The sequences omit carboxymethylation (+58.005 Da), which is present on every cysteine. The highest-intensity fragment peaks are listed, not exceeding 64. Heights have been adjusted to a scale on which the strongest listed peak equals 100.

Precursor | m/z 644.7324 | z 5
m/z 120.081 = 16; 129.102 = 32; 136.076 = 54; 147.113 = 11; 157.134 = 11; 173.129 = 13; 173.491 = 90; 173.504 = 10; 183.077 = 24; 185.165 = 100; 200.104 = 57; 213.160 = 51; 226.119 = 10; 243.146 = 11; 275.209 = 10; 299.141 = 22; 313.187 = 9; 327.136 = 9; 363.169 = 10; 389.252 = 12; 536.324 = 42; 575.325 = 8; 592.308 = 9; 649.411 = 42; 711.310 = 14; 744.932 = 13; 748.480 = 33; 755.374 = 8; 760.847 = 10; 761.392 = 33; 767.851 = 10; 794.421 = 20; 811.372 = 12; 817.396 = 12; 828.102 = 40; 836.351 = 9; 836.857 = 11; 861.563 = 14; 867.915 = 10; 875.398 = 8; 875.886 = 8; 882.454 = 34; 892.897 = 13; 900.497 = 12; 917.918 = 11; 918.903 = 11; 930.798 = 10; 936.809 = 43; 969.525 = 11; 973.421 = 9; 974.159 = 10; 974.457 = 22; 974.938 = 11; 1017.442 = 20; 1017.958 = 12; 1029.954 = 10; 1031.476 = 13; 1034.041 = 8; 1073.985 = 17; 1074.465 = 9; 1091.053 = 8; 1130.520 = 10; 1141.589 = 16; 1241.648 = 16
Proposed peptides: not identified
Neutral mass: 3218.626 Da

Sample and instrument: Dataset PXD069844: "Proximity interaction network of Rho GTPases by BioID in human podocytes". The origin of the sample is Homo sapiens. Experimental condition: material: immortalized podocytes, streptavidin pulldown; treatment: BioID bait Cdc42; genotype: wild type. Cleavage enzyme: trypsin. Data acquired on Orbitrap Fusion.